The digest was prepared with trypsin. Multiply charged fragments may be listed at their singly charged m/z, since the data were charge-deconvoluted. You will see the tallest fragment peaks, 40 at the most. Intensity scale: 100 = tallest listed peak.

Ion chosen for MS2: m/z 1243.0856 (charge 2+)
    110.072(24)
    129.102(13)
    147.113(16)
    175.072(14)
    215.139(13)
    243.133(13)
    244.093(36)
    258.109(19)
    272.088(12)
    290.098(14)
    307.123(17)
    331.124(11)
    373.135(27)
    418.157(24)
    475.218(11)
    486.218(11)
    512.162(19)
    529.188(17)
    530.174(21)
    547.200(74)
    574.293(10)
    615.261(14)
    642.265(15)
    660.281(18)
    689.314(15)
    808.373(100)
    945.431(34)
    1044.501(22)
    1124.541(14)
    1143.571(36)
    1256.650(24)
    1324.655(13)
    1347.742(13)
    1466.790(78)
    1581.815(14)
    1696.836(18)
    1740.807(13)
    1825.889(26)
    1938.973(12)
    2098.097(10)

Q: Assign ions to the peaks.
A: y7 (808.373), y8 (945.431), y9 (1044.501), y10 (1143.571), y11 (1256.650), y13 (1466.790), y14 (1581.815), y15 (1696.836), y16 (1825.889), y17 (1938.973), b2 (175.072), b3 (290.098), b4 (418.157), b5 (547.200), b6 (660.281), b3-H2O (272.088), b5-H2O (529.188), b5-NH3 (530.174), int EI-CO (215.139), int EI (243.133), int DQ (244.093), int QE (258.109), int SDQ (331.124), int DQE (373.135), int PN[Deamidated]YV (475.218), int DQEI (486.218), int PN[Deamidated]YVVD (689.314), immonium H (110.072)

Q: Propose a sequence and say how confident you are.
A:
- SSDQEIEDDPLLVVHPN[Deamidated]YVVDT (90%)